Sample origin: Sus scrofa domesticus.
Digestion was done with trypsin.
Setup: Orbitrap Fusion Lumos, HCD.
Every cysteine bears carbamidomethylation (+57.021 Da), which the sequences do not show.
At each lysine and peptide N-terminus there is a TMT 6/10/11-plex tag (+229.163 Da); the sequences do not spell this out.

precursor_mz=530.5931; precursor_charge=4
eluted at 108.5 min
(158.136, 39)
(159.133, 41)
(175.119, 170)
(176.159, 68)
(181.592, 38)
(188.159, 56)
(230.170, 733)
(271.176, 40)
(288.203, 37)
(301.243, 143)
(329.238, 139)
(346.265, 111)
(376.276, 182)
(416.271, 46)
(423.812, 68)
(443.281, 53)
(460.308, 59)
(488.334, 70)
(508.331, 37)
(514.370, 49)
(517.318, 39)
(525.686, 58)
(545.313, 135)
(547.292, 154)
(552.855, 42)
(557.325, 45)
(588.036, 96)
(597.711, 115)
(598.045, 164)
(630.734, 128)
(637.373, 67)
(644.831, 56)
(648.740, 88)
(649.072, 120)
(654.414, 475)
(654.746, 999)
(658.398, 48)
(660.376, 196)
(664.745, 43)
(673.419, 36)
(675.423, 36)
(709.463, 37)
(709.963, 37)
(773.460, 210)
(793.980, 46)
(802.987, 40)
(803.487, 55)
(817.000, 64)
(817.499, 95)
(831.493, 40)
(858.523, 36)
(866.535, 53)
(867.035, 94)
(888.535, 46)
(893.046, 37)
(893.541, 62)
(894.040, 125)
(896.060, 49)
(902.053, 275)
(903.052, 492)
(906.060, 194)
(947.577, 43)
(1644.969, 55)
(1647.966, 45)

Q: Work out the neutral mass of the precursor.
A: 2118.343 Da [(m/z − 1.00728) × 4].

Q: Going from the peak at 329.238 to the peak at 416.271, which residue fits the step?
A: The spacing of 87.033 matches serine (S), whose residue mass is 87.032.

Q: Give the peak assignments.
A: 376.28 -> y1 | 423.81 -> y3^2 | 488.33 -> y4^2 | 552.86 -> y5^2 | 525.69 -> y7^3 | 896.06 -> y9^2 | 597.71 -> y9^3 | 329.24 -> b1 | 416.27 -> b2 | 545.31 -> b3 | 658.40 -> b4 | 508.33 -> b5^2 | 637.37 -> b7^2 | 301.24 -> a1 | 517.32 -> a3 | 230.17 -> intact tag | 598.05 -> y9^3 13C

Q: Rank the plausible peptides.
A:
* VSELKEELKK (99%)

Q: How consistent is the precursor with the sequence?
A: The mass error is -0.1 ppm, as the calculated m/z is 530.5932.

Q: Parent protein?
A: Heterogeneous nuclear ribonucleoprotein U (A0A4X1T3W7), residues 13 to 22; it is shared, with other genes numbering 7.